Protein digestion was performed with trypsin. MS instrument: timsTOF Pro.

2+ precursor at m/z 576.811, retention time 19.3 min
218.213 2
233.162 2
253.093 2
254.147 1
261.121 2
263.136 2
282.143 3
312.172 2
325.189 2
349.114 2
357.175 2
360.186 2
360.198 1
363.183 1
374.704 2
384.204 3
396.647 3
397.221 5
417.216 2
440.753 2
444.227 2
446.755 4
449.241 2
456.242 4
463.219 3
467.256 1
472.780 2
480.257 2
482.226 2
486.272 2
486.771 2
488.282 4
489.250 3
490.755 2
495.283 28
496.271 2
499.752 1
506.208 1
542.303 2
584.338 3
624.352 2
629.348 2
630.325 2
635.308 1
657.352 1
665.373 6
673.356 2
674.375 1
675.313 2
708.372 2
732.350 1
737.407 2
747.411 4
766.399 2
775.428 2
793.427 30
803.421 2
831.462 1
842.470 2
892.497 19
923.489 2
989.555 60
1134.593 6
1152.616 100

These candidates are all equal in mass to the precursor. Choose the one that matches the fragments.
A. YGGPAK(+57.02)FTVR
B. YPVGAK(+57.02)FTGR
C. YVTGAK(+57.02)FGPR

YPVGAK(+57.02)FTGR, labeled B.

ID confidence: 0.90
Fragment annotation:
* 1152.616 = parent
* 989.555 = y9
* 793.427 = y7
* 495.283 = y9 2+
* 892.497 = y8
* 665.373 = y5
* 397.221 = y7 2+
* 446.755 = y8 2+
* 486.771 = y9-NH3 2+
* 417.216 = b4
* 325.189 = internal-PVGA
* 673.356 = b6
* 803.421 = b7-NH3
* 360.186 = b3
* 480.257 = y4
* 261.121 = b2
* 775.428 = y7-H2O
* 486.272 = y9-H2O 2+
* 360.198 = y6-NH3 2+